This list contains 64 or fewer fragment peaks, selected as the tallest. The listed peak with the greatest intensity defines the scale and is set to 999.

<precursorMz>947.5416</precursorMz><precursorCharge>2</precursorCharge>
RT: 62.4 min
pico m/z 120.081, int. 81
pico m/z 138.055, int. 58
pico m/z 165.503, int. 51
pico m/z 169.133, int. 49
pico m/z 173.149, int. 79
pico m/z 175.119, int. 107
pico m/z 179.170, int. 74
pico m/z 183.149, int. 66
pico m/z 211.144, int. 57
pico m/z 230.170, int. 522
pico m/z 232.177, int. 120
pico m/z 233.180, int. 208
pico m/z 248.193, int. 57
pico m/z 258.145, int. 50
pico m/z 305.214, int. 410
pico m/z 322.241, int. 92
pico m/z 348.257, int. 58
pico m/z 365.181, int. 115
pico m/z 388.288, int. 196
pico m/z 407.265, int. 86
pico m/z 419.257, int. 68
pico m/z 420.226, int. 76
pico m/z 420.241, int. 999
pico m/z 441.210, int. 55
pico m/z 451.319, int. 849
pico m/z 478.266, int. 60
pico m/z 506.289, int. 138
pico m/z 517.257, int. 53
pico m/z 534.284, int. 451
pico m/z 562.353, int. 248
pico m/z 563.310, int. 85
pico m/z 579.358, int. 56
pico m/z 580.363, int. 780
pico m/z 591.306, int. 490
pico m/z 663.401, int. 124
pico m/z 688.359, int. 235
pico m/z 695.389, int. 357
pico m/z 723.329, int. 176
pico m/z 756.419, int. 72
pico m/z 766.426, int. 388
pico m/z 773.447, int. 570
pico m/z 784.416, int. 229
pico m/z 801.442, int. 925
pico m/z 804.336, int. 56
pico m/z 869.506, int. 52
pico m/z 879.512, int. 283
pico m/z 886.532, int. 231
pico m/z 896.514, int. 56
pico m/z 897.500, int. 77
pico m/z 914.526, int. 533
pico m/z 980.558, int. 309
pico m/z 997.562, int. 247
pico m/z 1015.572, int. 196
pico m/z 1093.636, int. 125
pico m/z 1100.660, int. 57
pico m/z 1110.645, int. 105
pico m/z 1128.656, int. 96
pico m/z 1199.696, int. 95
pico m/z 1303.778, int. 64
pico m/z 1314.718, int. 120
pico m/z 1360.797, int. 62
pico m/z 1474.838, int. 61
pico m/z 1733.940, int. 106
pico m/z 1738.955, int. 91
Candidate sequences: {"[TMTpro]-DNGPLITLADEK[TMTpro]": "very high"}
Theoretical neutral mass: 1893.0704 Da; Explained intensity: 77%; Bond coverage: 11 of 11; Protein: Neurobeachin (Nbea, A0A8I6AP41); Species: Rattus norvegicus; Observed mass: 1893.069 Da
Matched peaks: {"451.319": "y1", "580.363": "y2", "695.389": "y3", "766.426": "y4", "879.512": "y5", "980.558": "y6", "1093.636": "y7", "1303.778": "y9", "1360.797": "y10", "1474.838": "y11", "420.241": "b1", "534.284": "b2", "591.306": "b3", "688.359": "b4", "801.442": "b5", "914.526": "b6", "1015.572": "b7", "1128.656": "b8", "1199.696": "b9", "1314.718": "b10", "562.353": "y2-H2O", "517.257": "b2-NH3", "784.416": "b5-NH3", "896.514": "b6-H2O", "897.500": "b6-NH3", "997.562": "b7-H2O", "1110.645": "b8-H2O", "506.289": "a2", "563.310": "a3", "773.447": "a5", "886.532": "a6", "1100.660": "a8", "183.149": "PL-CO internal", "211.144": "PL internal", "305.214": "cleaved tag"}

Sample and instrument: Origin (species): Rattus norvegicus. Protein cleavage by trypsin. How were the spectra acquired? On Orbitrap Fusion, using HCD.